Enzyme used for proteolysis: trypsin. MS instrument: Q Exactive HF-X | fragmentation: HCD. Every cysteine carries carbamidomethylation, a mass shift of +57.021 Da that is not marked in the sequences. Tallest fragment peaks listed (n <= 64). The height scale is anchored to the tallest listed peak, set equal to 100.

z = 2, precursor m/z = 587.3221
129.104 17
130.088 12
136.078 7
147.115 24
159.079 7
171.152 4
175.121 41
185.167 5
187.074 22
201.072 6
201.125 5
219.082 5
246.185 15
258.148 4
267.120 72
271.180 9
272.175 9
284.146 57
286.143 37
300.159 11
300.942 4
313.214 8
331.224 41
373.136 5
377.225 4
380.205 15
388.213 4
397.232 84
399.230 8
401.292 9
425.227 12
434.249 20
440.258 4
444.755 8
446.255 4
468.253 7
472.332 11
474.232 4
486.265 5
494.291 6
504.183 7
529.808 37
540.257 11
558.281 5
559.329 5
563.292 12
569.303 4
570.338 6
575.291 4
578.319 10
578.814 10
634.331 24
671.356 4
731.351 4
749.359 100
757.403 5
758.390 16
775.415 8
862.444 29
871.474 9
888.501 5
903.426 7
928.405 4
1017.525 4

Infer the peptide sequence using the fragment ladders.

The neutral mass of the precursor (m/z 587.3221, 2+) is 1172.630 Da.

y series, C-terminal end first, starting from the mass of water plus a proton (19.018):
y1 175.121: +156.103 = R
y2 331.224: +156.103 = R
y3 446.255: +115.031 = D
y? 775.415: +329.160 = an unassigned stretch
y? 888.501: +113.086 = L/I
Remaining mass between the last y ion and MH+: 285.14 = possibly E + R, or V + W

b series from the N-terminal end, starting value H+ (1.007):
b? 187.074: +186.067 = possibly W, or A + D, or E + G
b? 286.143: +99.069 = V
b? 399.230: +113.087 = L/I
b? 486.265: +87.035 = S

Given the precursor mass, the b ion at 486.265 and the y ion at 446.255 break bonds that are 242.12 apart: possibly E + L/I, or K + N

What the steps support is {186.067}VLS{242.12}DRR; they leave the rest open. Mass does not tell L from I, so L stands for either.

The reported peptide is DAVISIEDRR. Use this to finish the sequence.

DA weighs 186.064, for the gap of 186.067.
IE weighs 242.127, for the gap of 242.12.
Whole peptide: calculated 1172.615 Da, measured 1172.630.

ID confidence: 99%
Peaks accounted for: a2 (159.079); y1 (175.121); b2 (187.074); a3 (258.148); b3 (286.143); y2-H2O (313.214); y2 (331.224); y6++ (388.213); b4 (399.230); y7++ (444.755); y3 (446.255); b5-H2O (468.253); b5 (486.265); y8++ (494.291); y9++ (529.808); precursor-H2O++ (578.319); precursor-NH3++ (578.814); y5-NH3 (671.356); y6-H2O (757.403); y6-NH3 (758.390); y6 (775.415); y7-NH3 (871.474); y7 (888.501)